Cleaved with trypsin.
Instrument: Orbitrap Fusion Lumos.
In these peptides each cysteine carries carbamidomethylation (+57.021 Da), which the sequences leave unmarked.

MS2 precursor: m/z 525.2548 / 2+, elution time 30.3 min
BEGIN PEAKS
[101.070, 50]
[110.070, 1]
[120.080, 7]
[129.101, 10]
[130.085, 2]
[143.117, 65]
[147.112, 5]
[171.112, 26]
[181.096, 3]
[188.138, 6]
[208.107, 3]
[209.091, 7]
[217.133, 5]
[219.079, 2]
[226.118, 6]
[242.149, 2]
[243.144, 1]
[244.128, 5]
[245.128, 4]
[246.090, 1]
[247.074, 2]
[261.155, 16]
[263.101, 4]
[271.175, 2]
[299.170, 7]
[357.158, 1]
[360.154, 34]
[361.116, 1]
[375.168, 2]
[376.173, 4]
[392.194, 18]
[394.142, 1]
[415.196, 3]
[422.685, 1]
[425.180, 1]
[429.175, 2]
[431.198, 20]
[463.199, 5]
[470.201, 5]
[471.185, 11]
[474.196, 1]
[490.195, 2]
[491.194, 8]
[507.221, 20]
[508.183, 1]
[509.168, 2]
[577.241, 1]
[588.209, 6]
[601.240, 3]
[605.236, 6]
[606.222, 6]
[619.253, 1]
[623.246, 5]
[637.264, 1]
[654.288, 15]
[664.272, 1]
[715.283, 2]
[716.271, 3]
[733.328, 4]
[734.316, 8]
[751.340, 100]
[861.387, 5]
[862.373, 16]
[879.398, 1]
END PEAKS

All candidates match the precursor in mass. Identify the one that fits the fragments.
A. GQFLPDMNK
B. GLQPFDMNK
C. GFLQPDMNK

It's B: GLQPFDMNK. Matching the b and y ions to the spectrum gives 4 for A, 10 for B and 4 for C.

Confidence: 0.99
Annotated peaks:
101.070 imm Q
120.080 imm F
129.101 y1-H2O
130.085 y1-NH3
143.117 a2
147.112 y1
171.112 b2
217.133 int(PF-CO)
219.079 int(DM-CO)
226.118 int(QP)
242.149 int(LQ)
243.144 y2-H2O
244.128 y2-NH3
245.128 int(PF)
246.090 int(MN)
247.074 int(DM)
261.155 y2
263.101 int(FD)
271.175 a3
299.170 b3
360.154 int(PFD)
361.116 int(DMN)
375.168 y3-NH3
376.173 y6²⁺
392.194 y3
394.142 int(FDM)
431.198 y7-H2O²⁺
490.195 y4-NH3
491.194 int(PFDM)
507.221 y4
508.183 int(FDMN)
605.236 int(PFDMN)
637.264 y5-NH3
654.288 y5
733.328 y6-H2O
734.316 y6-NH3
751.340 y6
861.387 y7-H2O
862.373 y7-NH3
879.398 y7